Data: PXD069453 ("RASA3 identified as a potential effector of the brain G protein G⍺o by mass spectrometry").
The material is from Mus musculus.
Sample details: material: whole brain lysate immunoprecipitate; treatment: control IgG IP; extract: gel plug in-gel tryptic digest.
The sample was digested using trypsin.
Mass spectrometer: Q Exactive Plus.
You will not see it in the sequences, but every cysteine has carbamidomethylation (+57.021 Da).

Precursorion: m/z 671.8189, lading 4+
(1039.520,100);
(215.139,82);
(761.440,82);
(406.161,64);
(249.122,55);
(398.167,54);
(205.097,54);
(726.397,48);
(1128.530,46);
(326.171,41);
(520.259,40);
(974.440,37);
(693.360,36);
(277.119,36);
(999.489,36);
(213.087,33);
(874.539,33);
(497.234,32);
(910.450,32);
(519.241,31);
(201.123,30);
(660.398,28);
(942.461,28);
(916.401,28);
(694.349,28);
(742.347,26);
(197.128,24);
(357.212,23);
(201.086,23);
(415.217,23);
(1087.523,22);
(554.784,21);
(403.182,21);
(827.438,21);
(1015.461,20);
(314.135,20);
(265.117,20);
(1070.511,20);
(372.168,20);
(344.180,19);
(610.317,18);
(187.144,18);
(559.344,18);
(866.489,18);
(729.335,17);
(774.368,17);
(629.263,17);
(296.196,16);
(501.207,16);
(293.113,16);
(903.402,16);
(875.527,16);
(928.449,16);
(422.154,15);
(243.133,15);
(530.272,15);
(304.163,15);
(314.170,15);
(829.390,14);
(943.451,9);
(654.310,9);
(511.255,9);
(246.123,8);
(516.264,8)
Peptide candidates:
1) KKTDDDAEAICSMCNALTTAQ(+0.98)IVK	leaning, 80%
Interpreted peaks:
y5: 559.344
y6: 660.398
y7: 761.440
y11^2: 610.317
b7: 774.368
b8: 903.402
b9: 974.440
b10: 1087.523
b10-17: 1070.511